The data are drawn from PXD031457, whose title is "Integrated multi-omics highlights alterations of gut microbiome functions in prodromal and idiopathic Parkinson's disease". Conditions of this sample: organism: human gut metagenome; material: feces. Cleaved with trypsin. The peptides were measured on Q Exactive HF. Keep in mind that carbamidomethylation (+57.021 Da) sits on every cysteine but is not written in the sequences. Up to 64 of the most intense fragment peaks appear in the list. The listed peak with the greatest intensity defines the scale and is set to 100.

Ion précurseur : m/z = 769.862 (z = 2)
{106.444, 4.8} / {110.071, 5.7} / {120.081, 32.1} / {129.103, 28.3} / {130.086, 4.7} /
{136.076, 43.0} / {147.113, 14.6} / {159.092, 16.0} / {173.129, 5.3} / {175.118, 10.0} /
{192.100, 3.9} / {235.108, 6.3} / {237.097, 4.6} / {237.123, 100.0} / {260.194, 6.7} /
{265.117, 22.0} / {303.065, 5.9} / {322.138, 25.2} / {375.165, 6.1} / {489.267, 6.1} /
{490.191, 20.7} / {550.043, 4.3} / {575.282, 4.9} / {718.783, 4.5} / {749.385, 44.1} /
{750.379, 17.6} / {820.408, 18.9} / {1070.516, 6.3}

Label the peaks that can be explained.
- 120.081: immonium F
- 129.103: y1-H2O
- 130.086: y1-NH3
- 136.076: immonium Y
- 147.113: y1
- 235.108: internal FS
- 237.123: a2
- 260.194: y2
- 265.117: b2
- 322.138: b3
- 375.165: internal PYN
- 489.267: y4
- 490.191: internal PYND
- 749.385: y6
- 820.408: y7
- 1070.516: y9

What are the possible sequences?
1) TYGFSYAPYNDLK 99%

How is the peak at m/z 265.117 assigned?
The peak at m/z 265.117 comes from b2, that is, the first 2 residues (TY), charge 1+.

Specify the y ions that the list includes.
y1, y2, y4, y6, y7 and y9.

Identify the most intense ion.
m/z 237.123 is identified as a2, representing the first 2 residues (TY), charge 1+, minus CO.

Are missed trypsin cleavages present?
Zero.